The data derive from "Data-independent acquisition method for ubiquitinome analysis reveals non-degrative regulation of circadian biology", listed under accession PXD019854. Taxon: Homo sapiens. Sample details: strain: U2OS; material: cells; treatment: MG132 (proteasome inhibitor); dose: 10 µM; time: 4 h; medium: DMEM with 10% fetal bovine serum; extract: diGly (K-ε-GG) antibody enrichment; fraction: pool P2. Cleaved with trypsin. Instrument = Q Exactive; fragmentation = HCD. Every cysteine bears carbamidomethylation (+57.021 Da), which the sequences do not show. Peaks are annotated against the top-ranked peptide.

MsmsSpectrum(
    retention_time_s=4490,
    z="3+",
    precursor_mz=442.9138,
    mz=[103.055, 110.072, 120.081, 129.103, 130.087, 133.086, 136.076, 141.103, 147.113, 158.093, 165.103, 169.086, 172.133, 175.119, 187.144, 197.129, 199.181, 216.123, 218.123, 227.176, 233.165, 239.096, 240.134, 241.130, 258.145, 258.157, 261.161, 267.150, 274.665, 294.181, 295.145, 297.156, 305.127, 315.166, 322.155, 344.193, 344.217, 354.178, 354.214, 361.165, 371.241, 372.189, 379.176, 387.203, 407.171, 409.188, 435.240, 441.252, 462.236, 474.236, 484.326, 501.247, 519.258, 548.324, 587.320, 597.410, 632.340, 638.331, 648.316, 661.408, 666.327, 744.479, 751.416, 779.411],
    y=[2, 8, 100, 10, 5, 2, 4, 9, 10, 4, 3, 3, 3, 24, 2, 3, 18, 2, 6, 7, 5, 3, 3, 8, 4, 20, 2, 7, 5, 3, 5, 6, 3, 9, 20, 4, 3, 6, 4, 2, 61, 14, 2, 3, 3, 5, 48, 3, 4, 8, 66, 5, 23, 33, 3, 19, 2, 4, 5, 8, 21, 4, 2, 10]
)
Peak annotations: 175.12 = y1, 322.16 = y2, 435.24 = y3, 218.12 = y3^2, 548.32 = y4, 274.67 = y4^2, 661.41 = y5, 372.19 = b2, 519.26 = b3, 666.33 = b4, 779.41 = b5, 158.09 = y1-NH3, 258.16 = y2-CH4SO, 305.13 = y2-NH3, 371.24 = y3-CH4SO, 484.33 = y4-CH4SO, 597.41 = y5-CH4SO, 744.48 = y6-CH4SO, 354.18 = b2-H2O, 501.25 = b3-H2O, 648.32 = b4-H2O, 344.19 = a2, 638.33 = a4, 751.42 = a5, 199.18 = LL-CO internal, 227.18 = LL internal, 233.17 = FL-CO internal, 261.16 = FL internal, 267.15 = FF-CO internal, 295.15 = FF internal, 120.08 = F immonium
What it could be:
- K(gg)EFFLLIM(ox)R (prob. 99%)
PTMs: a diglycine remnant of ubiquitin on K1 and oxidation on M8 | Formula: C62H99N15O15S | Precursor mass error: +2.3 ppm | Backbone bonds with an ion: 7 of 8 | Protein: Probable E3 ubiquitin-protein ligase HERC4 (HERC4, Q5GLZ8) | Neutral mass: 1325.720 Da | Order not fixed by the main ion series: K1-E2